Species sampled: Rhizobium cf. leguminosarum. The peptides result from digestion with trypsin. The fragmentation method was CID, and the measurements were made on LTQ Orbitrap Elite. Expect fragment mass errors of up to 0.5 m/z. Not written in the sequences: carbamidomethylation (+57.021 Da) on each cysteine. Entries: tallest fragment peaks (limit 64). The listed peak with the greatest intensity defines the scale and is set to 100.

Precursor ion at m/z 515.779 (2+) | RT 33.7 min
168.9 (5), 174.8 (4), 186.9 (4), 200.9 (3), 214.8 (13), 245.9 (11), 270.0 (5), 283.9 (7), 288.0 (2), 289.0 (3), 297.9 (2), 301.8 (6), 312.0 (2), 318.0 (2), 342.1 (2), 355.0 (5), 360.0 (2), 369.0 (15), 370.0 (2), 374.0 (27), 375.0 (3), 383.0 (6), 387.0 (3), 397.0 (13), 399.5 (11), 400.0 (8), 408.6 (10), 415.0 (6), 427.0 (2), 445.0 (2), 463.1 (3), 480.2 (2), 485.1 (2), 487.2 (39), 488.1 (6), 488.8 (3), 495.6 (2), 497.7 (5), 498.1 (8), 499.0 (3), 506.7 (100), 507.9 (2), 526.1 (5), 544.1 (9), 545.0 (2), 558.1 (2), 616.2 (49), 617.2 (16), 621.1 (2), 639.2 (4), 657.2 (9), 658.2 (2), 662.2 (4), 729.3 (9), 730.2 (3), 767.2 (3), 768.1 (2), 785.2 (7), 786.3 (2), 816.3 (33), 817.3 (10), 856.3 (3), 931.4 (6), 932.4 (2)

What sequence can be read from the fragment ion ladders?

Precursor m/z 515.779 at 2+ works out to 1029.543 Da neutral mass.

Reading from the C-terminal end, the y series starts at water plus a proton (19.018):
y1 174.8: +155.8 = R
y2 245.9: +71.1 = A
y3 374.0: +128.1 = K/Q
y4 487.2: +113.2 = L/I
y5 616.2: +129.0 = E
y6 729.3: +113.1 = L/I
y7 816.3: +87.0 = S
y8 931.4: +115.1 = D
Last y -> MH+ (whole peptide): 99.2 = V

b-ion ladder, read starting at the N-terminus, from a single proton (1.007):
b2 214.8: +213.8 = a gap that fits D + V, or L/I + T (order open)
b3 301.8: +87.0 = S
b4 415.0: +113.2 = L/I
b5 544.1: +129.1 = E
b6 657.2: +113.1 = L/I
b7 785.2: +128.0 = K/Q
b8 856.3: +71.1 = A
Difference between MH+ less water and the last b ion: 156.2 = R

The peptide in the match is VDSLELQAR, at 1029.545 Da by calculation. The steps do not tell L from I or K from Q, so the letters chosen there are not shown by the ladders.

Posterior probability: 0.99
Fragment annotation:
- y1, 174.8
- y2, 245.9
- y3, 374.0
- y4, 487.2
- y5, 616.2
- y6, 729.3
- y7, 816.3
- y7²⁺, 408.6
- y8, 931.4
- b2, 214.8
- b3, 301.8
- b4, 415.0
- b5, 544.1
- b6, 657.2
- b7, 785.2
- b8, 856.3
- b3-H2O, 283.9
- b4-H2O, 397.0
- b5-H2O, 526.1
- b6-H2O, 639.2
- b7-H2O, 767.2
- a2, 186.9
- a4, 387.0
- precursor-H2O²⁺, 506.7
- y3 13C, 375.0
- y4 13C, 488.1
- b5 13C, 545.0
- y5 13C, 617.2
- b6 13C, 658.2
- y6 13C, 730.2
- b7-H2O 13C, 768.1
- b7 13C, 786.3
- y7 13C, 817.3
- y8 13C, 932.4